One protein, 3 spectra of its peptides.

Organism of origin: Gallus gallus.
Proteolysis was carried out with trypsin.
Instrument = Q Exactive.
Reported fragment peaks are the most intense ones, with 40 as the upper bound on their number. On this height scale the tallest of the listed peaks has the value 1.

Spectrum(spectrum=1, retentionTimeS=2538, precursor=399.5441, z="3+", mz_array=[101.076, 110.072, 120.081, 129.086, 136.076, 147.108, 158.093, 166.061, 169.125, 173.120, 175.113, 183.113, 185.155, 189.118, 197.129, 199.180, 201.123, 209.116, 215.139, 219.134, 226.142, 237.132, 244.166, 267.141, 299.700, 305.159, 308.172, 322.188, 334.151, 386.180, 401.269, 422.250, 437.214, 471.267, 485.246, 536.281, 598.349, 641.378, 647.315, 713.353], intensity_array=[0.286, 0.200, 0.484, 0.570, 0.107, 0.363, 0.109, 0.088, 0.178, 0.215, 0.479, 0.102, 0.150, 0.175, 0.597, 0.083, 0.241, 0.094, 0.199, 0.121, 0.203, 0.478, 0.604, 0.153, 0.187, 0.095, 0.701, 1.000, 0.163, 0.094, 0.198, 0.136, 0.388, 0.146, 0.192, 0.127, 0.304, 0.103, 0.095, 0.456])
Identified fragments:
110.072  immonium H
120.081  immonium F
158.093  y1-NH3
237.132  b2
267.141  b5++
305.159  y2-NH3
308.172  b3
322.188  y2
437.214  y3
536.281  y4
647.315  y5-NH3
Proposed peptide: VHAPQQVDFR - 0.99

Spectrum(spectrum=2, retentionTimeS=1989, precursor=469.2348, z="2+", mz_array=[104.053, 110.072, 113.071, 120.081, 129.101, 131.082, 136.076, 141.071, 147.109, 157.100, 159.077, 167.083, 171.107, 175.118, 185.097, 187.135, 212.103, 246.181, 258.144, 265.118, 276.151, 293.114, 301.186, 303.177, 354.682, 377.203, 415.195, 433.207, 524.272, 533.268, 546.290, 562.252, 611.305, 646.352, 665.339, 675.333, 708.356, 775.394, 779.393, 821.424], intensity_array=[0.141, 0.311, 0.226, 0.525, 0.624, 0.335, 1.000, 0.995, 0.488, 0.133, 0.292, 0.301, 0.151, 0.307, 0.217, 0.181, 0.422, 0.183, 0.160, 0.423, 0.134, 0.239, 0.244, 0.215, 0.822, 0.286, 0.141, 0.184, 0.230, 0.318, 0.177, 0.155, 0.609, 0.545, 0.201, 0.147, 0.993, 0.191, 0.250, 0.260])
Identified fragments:
120.081  immonium F
129.101  y1-H2O
131.082  a2
159.077  b2
212.103  b3-H2O
258.144  y2-H2O
354.682  y6++
377.203  y3
433.207  internal PSFT
524.272  y4
562.252  internal PSFTE
611.305  y5
708.356  y6
779.393  y7
Proposed peptide: GTAPSFTEK - 0.99

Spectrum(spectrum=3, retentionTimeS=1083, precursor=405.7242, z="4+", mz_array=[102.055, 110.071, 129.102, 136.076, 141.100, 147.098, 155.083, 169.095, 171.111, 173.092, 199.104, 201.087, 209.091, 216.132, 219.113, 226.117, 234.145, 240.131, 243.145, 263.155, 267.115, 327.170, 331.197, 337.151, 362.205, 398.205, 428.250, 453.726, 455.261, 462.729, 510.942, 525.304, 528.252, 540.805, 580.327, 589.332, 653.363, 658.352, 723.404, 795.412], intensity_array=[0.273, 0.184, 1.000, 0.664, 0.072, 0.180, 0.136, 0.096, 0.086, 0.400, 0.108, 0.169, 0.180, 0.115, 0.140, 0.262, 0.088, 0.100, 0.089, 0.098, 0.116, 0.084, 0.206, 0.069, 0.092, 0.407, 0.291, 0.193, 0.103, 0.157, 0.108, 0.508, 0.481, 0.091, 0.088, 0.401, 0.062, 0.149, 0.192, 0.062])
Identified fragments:
102.055  immonium E
129.102  y1-H2O
173.092  a2
201.087  b2
216.132  y2-H2O
234.145  y2
263.155  y5++
331.197  y3
362.205  y7++
428.250  y4
455.261  internal PAASK
525.304  y5
540.805  y11++
580.327  y12-H2O++
589.332  y12++
723.404  y7
Proposed peptide: AENKPAASKPTPPPSK - 0.99

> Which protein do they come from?
Myosin light chain kinase, smooth muscle (Mylk, P11799).